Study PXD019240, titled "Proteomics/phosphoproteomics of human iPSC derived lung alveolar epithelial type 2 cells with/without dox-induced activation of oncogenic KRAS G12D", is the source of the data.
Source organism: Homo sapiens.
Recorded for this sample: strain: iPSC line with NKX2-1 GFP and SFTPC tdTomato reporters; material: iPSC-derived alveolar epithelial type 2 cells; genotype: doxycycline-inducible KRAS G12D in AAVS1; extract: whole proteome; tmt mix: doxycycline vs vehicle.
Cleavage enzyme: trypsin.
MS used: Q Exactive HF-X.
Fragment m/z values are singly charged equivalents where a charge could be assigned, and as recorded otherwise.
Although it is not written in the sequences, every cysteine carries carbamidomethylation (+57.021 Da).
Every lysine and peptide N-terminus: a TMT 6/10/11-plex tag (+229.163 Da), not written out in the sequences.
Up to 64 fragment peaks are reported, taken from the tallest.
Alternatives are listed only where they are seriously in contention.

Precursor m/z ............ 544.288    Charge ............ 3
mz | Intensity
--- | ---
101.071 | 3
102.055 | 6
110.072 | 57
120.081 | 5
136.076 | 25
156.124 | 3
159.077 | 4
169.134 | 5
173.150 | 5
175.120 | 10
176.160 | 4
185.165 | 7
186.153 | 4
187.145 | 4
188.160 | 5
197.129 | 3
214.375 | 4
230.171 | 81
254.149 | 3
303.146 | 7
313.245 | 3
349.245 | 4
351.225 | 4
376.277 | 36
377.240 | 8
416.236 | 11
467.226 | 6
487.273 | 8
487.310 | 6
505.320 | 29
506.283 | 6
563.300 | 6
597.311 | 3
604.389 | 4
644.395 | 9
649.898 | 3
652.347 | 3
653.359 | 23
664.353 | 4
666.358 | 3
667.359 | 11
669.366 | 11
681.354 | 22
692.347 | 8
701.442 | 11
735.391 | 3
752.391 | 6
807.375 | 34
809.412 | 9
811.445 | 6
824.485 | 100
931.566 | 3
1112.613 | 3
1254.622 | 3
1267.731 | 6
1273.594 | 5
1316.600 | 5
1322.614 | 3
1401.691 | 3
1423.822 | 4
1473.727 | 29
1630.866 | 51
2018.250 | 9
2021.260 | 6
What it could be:
* FEGEDYREK [0.99]
PTMs: only the fixed ones | Formula: C67[13C]8H113N15[15N]2O23 | Monoisotopic mass: 1629.8404 Da | Explained intensity: 48% | Bond coverage: 7 of 8 | Measured neutral mass: 1629.842 Da | Order taken from the database: Y6-R7
Interpreted peaks: 376.277 (y1), 505.320 (y2), 824.485 (y4), 1254.622 (y8), 377.240 (b1), 506.283 (b2), 563.300 (b3), 692.347 (b4), 807.375 (b5), 487.310 (y2-H2O), 644.395 (y3-NH3), 349.245 (a1), 664.353 (a4), 102.055 (imm E), 120.081 (imm F), 136.076 (imm Y), 230.171 (cleaved tag)